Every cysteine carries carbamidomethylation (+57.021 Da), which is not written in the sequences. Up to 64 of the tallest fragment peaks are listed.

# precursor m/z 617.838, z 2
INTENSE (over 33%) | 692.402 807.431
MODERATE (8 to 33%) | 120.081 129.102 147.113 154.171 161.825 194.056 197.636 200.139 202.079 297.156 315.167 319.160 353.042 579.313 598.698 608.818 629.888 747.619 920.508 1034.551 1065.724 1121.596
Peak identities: y1 +K 147.11 | y3 +DG 319.16 | y5 +FL 579.31 | y6 +L 692.40 | y7 +D 807.43 | y8 +I 920.51 | y9 +N 1034.55 | y10 +S 1121.60 | b3 +LSN 315.17 | y1-H2O 129.10 | b3-H2O 297.16 | F immonium 120.08
Plausible peptides:
* LSNIDLFLDGK | 99%
Molecular formula: C56H91N13O18 | Monoisotopic mass: 1233.6605 Da | Matched intensity: 66% | Bond coverage: 8 of 10 | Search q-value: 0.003

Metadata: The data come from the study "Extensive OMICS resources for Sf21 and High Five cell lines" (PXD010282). The study covers Spodoptera frugiperda and Trichoplusia ni. Sample conditions: strain: High Five; material: cells; extract: tryptic peptides, high pH reversed-phase prefractionated; method: MaxQuant Andromeda peak list, HCD FTMS. Proteolysis was carried out with trypsin. Fragment m/z values are singly charged equivalents where a charge could be assigned, and as recorded otherwise.